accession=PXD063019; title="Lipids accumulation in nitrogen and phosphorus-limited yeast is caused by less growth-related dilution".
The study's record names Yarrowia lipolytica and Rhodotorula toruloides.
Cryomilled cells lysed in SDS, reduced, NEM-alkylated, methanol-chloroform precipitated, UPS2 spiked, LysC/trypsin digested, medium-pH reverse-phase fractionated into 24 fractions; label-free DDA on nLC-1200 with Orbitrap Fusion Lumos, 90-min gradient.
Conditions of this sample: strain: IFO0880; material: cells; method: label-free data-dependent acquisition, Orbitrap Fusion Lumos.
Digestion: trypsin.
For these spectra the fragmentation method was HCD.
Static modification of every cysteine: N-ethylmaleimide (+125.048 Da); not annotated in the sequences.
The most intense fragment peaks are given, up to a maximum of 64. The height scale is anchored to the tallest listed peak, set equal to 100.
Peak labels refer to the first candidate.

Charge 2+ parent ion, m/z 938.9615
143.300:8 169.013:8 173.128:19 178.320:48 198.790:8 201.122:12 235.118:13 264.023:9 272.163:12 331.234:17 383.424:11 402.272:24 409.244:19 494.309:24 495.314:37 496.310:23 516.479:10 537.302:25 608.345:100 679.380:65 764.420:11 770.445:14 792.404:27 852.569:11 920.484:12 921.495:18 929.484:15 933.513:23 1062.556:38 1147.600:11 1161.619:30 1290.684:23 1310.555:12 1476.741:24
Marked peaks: {"173.128": "a2", "201.122": "b2", "272.163": "b3", "770.445": "y7", "933.513": "y8", "1062.556": "y9", "1161.619": "y10", "1290.684": "y11", "1476.741": "y13"}
Peptide call: SLAEGEEVEYELVQGPK (strong, 90%)
Modifications: none
Calculated mass: 1875.9102 Da
Mass error: -0.9 ppm
Explained intensity: 26%
Cleavages seen: 8 of 16
Measured neutral mass: 1875.908 Da